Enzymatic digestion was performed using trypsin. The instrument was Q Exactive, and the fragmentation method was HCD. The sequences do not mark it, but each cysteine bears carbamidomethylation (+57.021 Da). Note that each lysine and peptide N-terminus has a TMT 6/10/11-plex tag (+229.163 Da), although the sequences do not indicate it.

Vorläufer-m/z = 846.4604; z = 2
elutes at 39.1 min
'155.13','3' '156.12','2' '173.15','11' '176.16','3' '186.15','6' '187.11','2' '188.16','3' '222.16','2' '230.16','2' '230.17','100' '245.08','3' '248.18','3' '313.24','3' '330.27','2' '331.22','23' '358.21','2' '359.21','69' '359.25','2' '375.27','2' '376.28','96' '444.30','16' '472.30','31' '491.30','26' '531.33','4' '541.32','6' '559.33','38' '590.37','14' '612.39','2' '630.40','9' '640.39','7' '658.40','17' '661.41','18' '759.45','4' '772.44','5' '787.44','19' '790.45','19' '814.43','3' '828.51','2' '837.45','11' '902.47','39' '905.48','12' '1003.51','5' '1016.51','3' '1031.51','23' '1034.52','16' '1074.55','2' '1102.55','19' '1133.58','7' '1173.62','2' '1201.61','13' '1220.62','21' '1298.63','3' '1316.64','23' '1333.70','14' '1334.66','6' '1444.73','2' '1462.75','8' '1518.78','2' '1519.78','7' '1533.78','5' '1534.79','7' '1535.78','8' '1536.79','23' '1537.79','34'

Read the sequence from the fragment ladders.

The precursor ion at m/z 846.4604 carries charge 2+, so its neutral mass is 1690.906 Da.

y ladder, read from the C-terminal end, beginning with water plus a proton (19.018):
y1 376.28: +357.26 = K(+229.16)
y2 491.30: +115.02 = D
y3 590.37: +99.07 = V
y4 661.41: +71.04 = A
y5 790.45: +129.04 = E
y6 905.48: +115.03 = D
y7 1034.52: +129.04 = E
y8 1133.58: +99.06 = V
y9 1220.62: +87.04 = S
y10 1333.70: +113.08 = L/I
Mass difference, last y ion to MH+: 358.21 = E with the terminal +229.16

b series | from N-terminus | start H+ (1.007):
b1 359.21: +358.20 = E with the terminal +229.16
b2 472.30: +113.09 = L/I
b3 559.33: +87.03 = S
b4 658.40: +99.07 = V
b5 787.44: +129.04 = E
b6 902.47: +115.03 = D
b7 1031.51: +129.04 = E
b8 1102.55: +71.04 = A
b9 1201.61: +99.06 = V
b10 1316.64: +115.03 = D
Step from the final b ion to the whole peptide (MH+ - H2O): 357.26 = K(+229.16)

EISVEDEAVDK, calculated mass 1690.903 Da, is the peptide that was matched. Telling L from I takes more than these masses.

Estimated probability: 99%
Fragment annotation: int SV at 187.11, cleaved tag at 230.17, int ED at 245.08, a1 at 331.22, b1 at 359.21, y1-NH3 at 359.25, y1 at 376.28, a2 at 444.30, b2 at 472.30, y2 at 491.30, a3 at 531.33, b3-H2O at 541.32, b3 at 559.33, y3 at 590.37, a4 at 630.40, b4-H2O at 640.39, b4 at 658.40, y4 at 661.41, a5 at 759.45, y5-H2O at 772.44, b5 at 787.44, y5 at 790.45, parent-H2O²⁺ at 837.45, b6 at 902.47, y6 at 905.48, a7 at 1003.51, y7-H2O at 1016.51, b7 at 1031.51, y7 at 1034.52, a8 at 1074.55, b8 at 1102.55, y8 at 1133.58, a9 at 1173.62, b9 at 1201.61, y9 at 1220.62, b10-H2O at 1298.63, b10 at 1316.64, y10 at 1333.70